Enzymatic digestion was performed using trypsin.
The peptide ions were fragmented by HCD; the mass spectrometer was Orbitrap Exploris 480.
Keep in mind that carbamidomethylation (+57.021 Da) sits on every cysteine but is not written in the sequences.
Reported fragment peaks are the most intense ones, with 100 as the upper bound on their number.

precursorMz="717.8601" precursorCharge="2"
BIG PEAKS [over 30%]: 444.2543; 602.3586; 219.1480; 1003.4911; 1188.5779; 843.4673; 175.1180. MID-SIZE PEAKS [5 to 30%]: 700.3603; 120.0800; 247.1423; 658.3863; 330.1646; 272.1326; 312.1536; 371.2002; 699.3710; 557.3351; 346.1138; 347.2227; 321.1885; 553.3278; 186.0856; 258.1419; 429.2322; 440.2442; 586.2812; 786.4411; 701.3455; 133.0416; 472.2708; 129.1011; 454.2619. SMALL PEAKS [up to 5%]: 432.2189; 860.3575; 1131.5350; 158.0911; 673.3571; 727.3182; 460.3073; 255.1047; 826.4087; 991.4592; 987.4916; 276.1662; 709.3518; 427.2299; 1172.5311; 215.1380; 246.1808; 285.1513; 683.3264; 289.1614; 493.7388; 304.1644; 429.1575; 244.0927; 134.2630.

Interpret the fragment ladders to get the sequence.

For the precursor at m/z 717.8601 in charge state 2+, the neutral mass is 1433.706 Da.

With water plus a proton (19.018) as the starting point, the y ladder from the C-terminus reads:
y1 175.1180: +156.1002 = R
y2 276.1662: +101.0482 = T
y4 444.2543: +168.0881 = a gap that may be A + P (this step gives no order)
y5 557.3351: +113.0808 = L/I
y6 658.3863: +101.0512 = T
y7 786.4411: +128.0548 = Q
y8 843.4673: +57.0262 = G
y9 1003.4911: +160.0238 = C(+57.02)
y10 1131.5350: +128.0439 = Q
From the last y ion to the whole peptide (MH+): 303.18 = a gap that may be F + R (this step gives no order)

Reading from the N-terminal end, the b series starts at a proton (1.007):
b2 247.1423: +246.1350 = a gap that may be F + V (this step gives no order)
b3 304.1644: +57.0221 = G
b4 432.2189: +128.0545 = Q
b ion 991.4592: +559.2403 = an unread stretch

From these steps alone: (246.1350 Da)GQCGQTL(168.0881 Da)TR. Any L could be I.

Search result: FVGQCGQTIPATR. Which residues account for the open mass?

Gap 246.1350 -> FV (246.137)
Gap 168.0881 -> PA (168.090)
Calculated mass 1433.709 Da; observed 1433.706 Da.

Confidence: 0.99
Ion assignments:
* 120.0800 = F immonium
* 133.0416 = C(cam) immonium
* 158.0911 = y1-NH3
* 175.1180 = y1
* 186.0856 = internal GQ
* 215.1380 = internal TI
* 219.1480 = a2
* 247.1423 = b2
* 276.1662 = y2
* 285.1513 = internal VGQ
* 304.1644 = b3
* 321.1885 = y6-NH3^2
* 346.1138 = internal GQC
* 427.2299 = y4-NH3
* 432.2189 = b4
* 440.2442 = internal QTIP
* 444.2543 = y4
* 493.7388 = y9-NH3^2
* 557.3351 = y5
* 586.2812 = y11-NH3^2
* 658.3863 = y6
* 709.3518 = prec-NH3^2
* 786.4411 = y7
* 843.4673 = y8
* 860.3575 = b8-H2O
* 991.4592 = b9
* 1003.4911 = y9
* 1131.5350 = y10
* 1188.5779 = y11